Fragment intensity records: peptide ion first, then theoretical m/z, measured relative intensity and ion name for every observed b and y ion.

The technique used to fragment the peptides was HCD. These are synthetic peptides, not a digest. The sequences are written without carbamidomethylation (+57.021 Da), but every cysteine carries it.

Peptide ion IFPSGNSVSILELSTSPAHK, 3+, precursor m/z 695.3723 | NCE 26
147.11 = 34 = y(1)
261.16 = 202 = b(2)
284.17 = 9 = y(2)
364.19 = 14 = y(7)^2
420.73 = 11 = y(8)^2
452.26 = 48 = y(4)
539.29 = 38 = y(5)
541.80 = 15 = y(10)^2
640.34 = 65 = y(6)
727.37 = 119 = y(7)
791.93 = 12 = y(15)^2
820.44 = 61 = y(16)^2
840.46 = 79 = y(8)
863.95 = 65 = y(17)^2
889.44 = 11 = b(9)
912.48 = 999 = y(18)^2
969.50 = 78 = y(9)
969.50 = 78 = b(19)^2
1082.58 = 55 = y(10)
1282.70 = 35 = y(12)

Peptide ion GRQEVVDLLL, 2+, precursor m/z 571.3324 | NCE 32
132.10 = 68 = y(1)
214.13 = 10 = b(2)
245.19 = 133 = y(2)
285.65 = 18 = b(5)^2
335.19 = 22 = b(6)^2
392.70 = 79 = b(7)^2
449.24 = 42 = b(8)^2
471.23 = 58 = b(4)
570.30 = 124 = b(5)
669.37 = 85 = b(6)
784.39 = 999 = b(7)
897.48 = 816 = b(8)
1010.56 = 129 = b(9)

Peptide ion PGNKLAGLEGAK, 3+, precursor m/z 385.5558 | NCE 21
147.11 = 235 = y(1)
155.08 = 82 = b(2)
199.11 = 41 = b(4)^2
255.66 = 380 = b(5)^2
259.15 = 39 = y(5)^2
269.12 = 70 = b(3)
275.17 = 184 = y(3)
287.66 = 338 = y(6)^2
291.17 = 245 = b(6)^2
319.68 = 45 = b(7)^2
323.18 = 85 = y(7)^2
376.23 = 103 = b(8)^2
379.72 = 72 = y(8)^2
397.22 = 278 = b(4)
404.21 = 257 = y(4)
440.75 = 99 = b(9)^2
469.26 = 171 = b(10)^2
500.79 = 131 = y(10)^2
504.78 = 99 = b(11)^2
510.30 = 93 = b(5)
517.30 = 123 = y(5)
529.30 = 999 = y(11)^2
574.32 = 688 = y(6)
581.34 = 60 = b(6)
645.36 = 714 = y(7)
758.44 = 104 = y(8)